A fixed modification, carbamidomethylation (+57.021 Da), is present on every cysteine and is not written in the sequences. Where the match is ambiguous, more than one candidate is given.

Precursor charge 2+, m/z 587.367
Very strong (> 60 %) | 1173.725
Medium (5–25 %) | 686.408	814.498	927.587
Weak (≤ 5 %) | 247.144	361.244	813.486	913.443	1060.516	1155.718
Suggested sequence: FVIKPIDK[hydroxyisobutyryl]K
Est. probability: 85%
Molecular formula: C57H96N12O14
Theoretical neutral mass: 1172.7169 Da
Explained intensity: 97%
Precursor neutral mass: 1172.719 Da
Order not fixed by the main ion series: F1-V2, P5-D7, K8-K9
Labelled peaks:
| m/z | ion |
|---|---|
| 247.144 | b2 |
| 361.244 | y2 |
| 686.408 | y5 |
| 813.486 | b7 |
| 814.498 | y6 |
| 927.587 | y7 |
| 1173.725 | parent |

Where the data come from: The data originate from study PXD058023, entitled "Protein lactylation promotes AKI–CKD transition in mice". This one is from Mus musculus. Sample conditions: material: kidney. Digestion: trypsin. Which instrument? timsTOF Pro. The peak lists were processed by MaxQuant, which moves fragments of known charge to their 1+ m/z.